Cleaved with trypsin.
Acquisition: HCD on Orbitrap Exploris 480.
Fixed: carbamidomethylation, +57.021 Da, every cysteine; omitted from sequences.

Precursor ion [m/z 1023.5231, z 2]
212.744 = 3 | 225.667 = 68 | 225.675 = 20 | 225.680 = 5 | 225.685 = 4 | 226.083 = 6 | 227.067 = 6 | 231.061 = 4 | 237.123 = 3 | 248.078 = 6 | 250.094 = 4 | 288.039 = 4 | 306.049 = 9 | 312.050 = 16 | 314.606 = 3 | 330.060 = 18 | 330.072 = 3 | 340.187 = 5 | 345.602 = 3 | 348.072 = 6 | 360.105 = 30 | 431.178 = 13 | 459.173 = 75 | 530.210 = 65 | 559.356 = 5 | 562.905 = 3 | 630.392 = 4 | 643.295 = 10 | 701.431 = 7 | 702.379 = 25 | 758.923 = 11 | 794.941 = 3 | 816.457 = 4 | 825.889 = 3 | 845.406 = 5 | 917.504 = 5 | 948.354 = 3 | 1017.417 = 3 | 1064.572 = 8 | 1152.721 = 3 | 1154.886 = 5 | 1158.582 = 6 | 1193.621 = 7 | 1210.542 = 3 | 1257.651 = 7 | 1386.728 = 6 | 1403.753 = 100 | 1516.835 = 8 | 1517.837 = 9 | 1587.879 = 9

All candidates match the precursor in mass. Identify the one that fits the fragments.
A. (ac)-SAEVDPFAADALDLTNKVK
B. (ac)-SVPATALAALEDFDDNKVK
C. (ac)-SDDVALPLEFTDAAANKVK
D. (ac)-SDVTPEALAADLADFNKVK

Which one? C, (ac)-SDDVALPLEFTDAAANKVK.

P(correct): 0.99
Fragment ions: 1403.753 -> y(13), 459.173 -> b(4), 530.210 -> b(5), 360.105 -> b(3), 702.379 -> y(13)^2, 431.178 -> a(4), 758.923 -> y(14)^2, 643.295 -> b(6), 1587.879 -> y(15), 1517.837 -> y(14)+i, 1516.835 -> y(14), 1064.572 -> y(10), 1193.621 -> y(11), 701.431 -> y(7), 1386.728 -> y(13)-NH3, 227.067 -> b(2)-H2O, 917.504 -> y(9), 559.356 -> y(5), 340.187 -> int PLE, 231.061 -> int DD, 816.457 -> y(8), 630.392 -> y(6)